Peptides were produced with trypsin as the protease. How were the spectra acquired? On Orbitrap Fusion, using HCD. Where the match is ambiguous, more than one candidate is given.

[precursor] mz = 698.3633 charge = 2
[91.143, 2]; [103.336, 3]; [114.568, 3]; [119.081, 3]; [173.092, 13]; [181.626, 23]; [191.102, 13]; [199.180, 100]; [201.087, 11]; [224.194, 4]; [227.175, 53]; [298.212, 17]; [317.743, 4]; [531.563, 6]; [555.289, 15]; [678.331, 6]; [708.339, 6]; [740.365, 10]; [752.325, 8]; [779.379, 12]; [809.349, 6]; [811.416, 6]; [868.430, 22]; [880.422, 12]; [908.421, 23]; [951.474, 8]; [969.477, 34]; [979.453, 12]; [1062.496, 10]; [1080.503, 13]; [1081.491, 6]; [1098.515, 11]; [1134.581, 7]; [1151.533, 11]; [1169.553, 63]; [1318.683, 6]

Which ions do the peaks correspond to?
mz,ion
173.092,y2-H2O
191.102,y2
199.180,a2
201.087,internal AE
227.175,b2
298.212,b3
555.289,y6
740.365,y8
811.416,y9
868.430,y10
951.474,y11-H2O
969.477,y11
1080.503,y12-H2O
1081.491,y12-NH3
1098.515,y12
1134.581,b12
1151.533,y13-H2O
1169.553,y13

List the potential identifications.
1. IIAETGAGQHGVATA	99%

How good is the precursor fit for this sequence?
Using the theoretical m/z of 698.3650, one obtains an error of -2.4 ppm.

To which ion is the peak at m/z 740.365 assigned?
m/z 740.365 represents y8, namely the last 8 residues (GQHGVATA), charge 1+.

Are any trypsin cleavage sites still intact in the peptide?
It has none.

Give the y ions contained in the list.
y2, y6, y8, y9, y10, y11, y12 and y13.